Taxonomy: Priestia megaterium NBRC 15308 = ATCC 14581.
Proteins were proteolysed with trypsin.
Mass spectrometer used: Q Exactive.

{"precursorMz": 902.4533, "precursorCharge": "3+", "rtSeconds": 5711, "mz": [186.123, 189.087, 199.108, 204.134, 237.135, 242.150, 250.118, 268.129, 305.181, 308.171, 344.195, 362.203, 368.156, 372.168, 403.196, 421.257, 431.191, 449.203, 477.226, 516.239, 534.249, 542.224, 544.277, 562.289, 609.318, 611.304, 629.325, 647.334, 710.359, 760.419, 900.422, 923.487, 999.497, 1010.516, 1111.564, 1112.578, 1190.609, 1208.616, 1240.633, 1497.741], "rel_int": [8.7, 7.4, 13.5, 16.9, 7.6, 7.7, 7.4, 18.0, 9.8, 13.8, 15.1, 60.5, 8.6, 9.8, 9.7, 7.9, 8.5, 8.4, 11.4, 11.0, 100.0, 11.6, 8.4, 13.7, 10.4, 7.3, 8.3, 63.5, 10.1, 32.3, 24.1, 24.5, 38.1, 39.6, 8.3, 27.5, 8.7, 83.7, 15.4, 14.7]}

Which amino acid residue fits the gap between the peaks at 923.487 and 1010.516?
They sit 87.029 apart, and that matches serine (S) (residue mass 87.032).

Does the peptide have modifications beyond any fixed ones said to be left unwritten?
Nope.

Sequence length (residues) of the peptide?
27 residues.

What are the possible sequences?
TSTTGMLAHVIQGAEPTSYLIGDGTGK, 99%

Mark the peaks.
186.123: y2-H2O | 189.087: b2 | 199.108: PT internal | 204.134: y2 | 237.135: HV internal | 242.150: IQ internal | 305.181: y3 | 308.171: AHV internal | 344.195: y4-H2O | 362.203: y4 | 421.257: LAHV internal | 449.203: PTSY internal | 477.226: y5 | 516.239: y6-H2O | 534.249: y6 | 562.289: PTSYL internal | 629.325: y7-H2O | 647.334: y7 | 760.419: y8 | 900.422: b9 | 923.487: y9 | 999.497: b10 | 1010.516: y10 | 1111.564: y11 | 1112.578: b11 | 1190.609: y12-H2O | 1208.616: y12 | 1240.633: b12 | 1497.741: b15

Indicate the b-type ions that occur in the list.
b2, b9, b10, b11, b12 and b15.

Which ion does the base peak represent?
At m/z 534.249 the ion is y6, which denotes the last 6 residues (GDGTGK), charge 1+.

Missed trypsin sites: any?
No.